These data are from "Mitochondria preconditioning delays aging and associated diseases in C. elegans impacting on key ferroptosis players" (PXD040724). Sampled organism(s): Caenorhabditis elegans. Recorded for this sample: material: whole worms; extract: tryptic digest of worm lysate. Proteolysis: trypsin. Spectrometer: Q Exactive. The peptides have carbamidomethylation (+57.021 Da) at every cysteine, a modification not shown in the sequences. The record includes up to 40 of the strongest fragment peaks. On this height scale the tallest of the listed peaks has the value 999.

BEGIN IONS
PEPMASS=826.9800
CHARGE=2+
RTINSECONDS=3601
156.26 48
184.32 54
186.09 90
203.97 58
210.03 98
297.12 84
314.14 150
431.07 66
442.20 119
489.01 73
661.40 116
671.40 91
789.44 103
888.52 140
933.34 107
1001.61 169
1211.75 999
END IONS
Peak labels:
- 186.09: b3
- 297.12: b4-NH3
- 314.14: b4
- 442.20: b5
- 661.40: y12-H2O^2+
- 888.52: y8
- 1001.61: y9
- 1211.75: y11
ID: GAGQQPIIVLSQGTKR
Assignment confidence: 0.90
Runners-up: none close
Mods: none; Elemental formula: C71H125N23O22; Calculated mass: 1651.9370 Da; Bond coverage: 5 of 15; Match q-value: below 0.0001; Protein match: T-complex protein 1 subunit gamma (cct-3, Q9N4J8); Protein positions: 3-18; Taxon: Caenorhabditis elegans; Order taken from the database: G1-G3, P6-I7, V9-R16